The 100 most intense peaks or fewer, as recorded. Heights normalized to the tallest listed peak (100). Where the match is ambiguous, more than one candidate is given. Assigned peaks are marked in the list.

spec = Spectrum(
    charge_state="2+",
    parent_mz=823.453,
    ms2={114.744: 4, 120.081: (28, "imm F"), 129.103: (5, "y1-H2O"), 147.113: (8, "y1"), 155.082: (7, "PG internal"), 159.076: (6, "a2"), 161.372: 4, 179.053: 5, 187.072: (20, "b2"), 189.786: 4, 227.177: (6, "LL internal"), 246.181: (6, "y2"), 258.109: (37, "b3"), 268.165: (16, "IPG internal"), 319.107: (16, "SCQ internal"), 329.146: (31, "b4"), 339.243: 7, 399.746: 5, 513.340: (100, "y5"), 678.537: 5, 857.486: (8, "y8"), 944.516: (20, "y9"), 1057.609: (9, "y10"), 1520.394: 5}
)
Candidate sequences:
* DAAAFLLSCQIPGLVK | very strong, 99%
Modified residues: none
Formula: C75H124N18O21S
Calculated monoisotopic mass: 1644.8909 Da
Explained intensity: 89%
Bond coverage: 9 of 15
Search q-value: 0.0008
Observed mass: 1644.891 Da
Order not shown by the fragments: D1-A2, F5-L6, C9-I11, P12-L14

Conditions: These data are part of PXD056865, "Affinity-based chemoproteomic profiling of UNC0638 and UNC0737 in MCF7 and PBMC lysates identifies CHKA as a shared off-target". Sample species: Homo sapiens. Sample conditions: strain: MCF7; material: whole cell lysate; extract: affinity pull-down on immobilised UNC0965 (biotinylated UNC0638). The peptides come from proteins digested with trypsin. Acquisition instrument: Q Exactive. Where isotope peaks gave a fragment's charge, it was converted to its singly charged m/z.